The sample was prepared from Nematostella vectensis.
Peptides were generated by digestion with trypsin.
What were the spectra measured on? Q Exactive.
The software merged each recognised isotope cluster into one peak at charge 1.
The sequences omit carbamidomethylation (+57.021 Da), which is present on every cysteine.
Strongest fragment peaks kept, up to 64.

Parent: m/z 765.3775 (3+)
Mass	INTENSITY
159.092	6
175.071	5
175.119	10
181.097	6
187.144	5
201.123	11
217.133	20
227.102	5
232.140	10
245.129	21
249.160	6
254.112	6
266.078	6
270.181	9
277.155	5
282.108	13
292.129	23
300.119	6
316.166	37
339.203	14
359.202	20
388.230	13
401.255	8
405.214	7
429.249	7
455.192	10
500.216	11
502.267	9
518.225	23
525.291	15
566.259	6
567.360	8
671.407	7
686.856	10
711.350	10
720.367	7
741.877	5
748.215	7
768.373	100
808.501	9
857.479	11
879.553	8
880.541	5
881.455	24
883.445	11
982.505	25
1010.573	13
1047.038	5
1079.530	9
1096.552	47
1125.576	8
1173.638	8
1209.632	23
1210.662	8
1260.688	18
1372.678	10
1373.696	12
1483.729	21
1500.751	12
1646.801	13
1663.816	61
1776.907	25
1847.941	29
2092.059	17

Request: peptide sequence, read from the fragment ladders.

The neutral mass of the precursor (m/z 765.3775, 3+) is 2293.111 Da.

Reading the y ions from the C-terminus, with water plus a proton (19.018) as the start:
y1 175.119: +156.101 = R
y2 232.140: +57.021 = G
y? 388.230: +156.090 = a gap consistent with R, or G + V
y? 525.291: +137.061 = H
y? 711.350: +186.059 = a gap consistent with A + D, or E + G
y? 768.373: +57.023 = G
y? 881.455: +113.082 = L/I
y? 982.505: +101.050 = T
y? 1096.552: +114.047 = N
y? 1209.632: +113.080 = L/I
y? 1372.678: +163.046 = Y
y? 1500.751: +128.073 = Q
y? 1663.816: +163.065 = Y
y? 1776.907: +113.091 = L/I
y? 1847.941: +71.034 = A
y? 2092.059: +244.118 = a gap consistent with F + P, or L/I + M
Taking the last y ion from MH+ leaves 202.06 = a gap consistent with A + M, or D + S

Series: b; read from: N-terminus; start: a proton (1.007):
b? 300.119: +299.112 = a gap (residues unknown)
b? 518.225: +218.106 = a gap consistent with A + F

Joining the ladders at b 300.119 and y 2092.059: 97.05 = P
Joining the ladders at b 300.119 and y 1847.941: 147.07 = F

Combined: [gap 202.06]PFALYQYLNTLG[gap 186.059]H[gap 156.090]GR. These steps give only the mass of each gap. Any L could be I.

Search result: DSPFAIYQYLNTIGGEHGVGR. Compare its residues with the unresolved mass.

Gap 202.06 -> DS (202.059)
Gap 186.059 -> GE (186.064)
Gap 156.090 -> GV (156.090)
Calculated mass 2293.113 Da; observed 2293.111 Da.

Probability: 0.99
Fragment assignments: 175.119 = y1 | 232.140 = y2 | 388.230 = y4 | 525.291 = y5 | 711.350 = y7 | 768.373 = y8 | 881.455 = y9 | 982.505 = y10 | 1096.552 = y11 | 1209.632 = y12 | 1372.678 = y13 | 686.856 = y13^2 | 1500.751 = y14 | 1663.816 = y15 | 1776.907 = y16 | 1847.941 = y17 | 2092.059 = y19 | 300.119 = b3 | 518.225 = b5 | 1079.530 = y11-NH3 | 1483.729 = y14-NH3 | 741.877 = y14-H2O^2 | 1646.801 = y15-NH3 | 282.108 = b3-H2O | 500.216 = b5-H2O | 175.071 = a2 | 217.133 = int PF-CO | 245.129 = int PF | 249.160 = int IY-CO | 277.155 = int IY | 292.129 = int YQ | 316.166 = int PFA | 405.214 = int IYQ | 429.249 = int PFAI | 455.192 = int YQY | 720.367 = int PFAIYQ